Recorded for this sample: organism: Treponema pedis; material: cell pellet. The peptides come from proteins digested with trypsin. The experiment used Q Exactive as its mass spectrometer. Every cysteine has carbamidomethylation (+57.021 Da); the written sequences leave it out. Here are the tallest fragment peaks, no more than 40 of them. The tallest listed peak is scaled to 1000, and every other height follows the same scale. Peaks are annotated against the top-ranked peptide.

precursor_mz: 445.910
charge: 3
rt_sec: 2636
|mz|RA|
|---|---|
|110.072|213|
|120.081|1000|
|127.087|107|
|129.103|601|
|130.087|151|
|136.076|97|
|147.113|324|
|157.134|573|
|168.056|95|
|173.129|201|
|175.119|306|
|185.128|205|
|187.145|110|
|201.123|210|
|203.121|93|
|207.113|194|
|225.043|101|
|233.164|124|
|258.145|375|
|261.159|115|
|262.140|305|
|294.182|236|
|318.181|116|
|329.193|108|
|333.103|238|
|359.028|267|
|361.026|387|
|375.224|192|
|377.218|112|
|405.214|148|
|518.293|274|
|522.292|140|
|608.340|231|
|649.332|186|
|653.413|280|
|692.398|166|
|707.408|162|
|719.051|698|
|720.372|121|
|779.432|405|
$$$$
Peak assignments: y1 = 175.119, y4 = 518.293, y5 = 649.332, y6 = 720.372, b3-H2O++ = 127.087
Potential peptides: {"KAAMTLAMETLR": "90%"}
PTMs: none; Elemental formula: C56H102N16O17S2; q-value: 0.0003; Neutral mass: 1334.708 Da
Probable co-eluting peptide: ISGLFLDK/2 at m/z 446.76, with y1 = 147.113, b2 = 201.123, b3 = 258.145, y2 = 262.140, y3 = 375.224, y4 = 522.292, y6 = 692.398, y7 = 779.432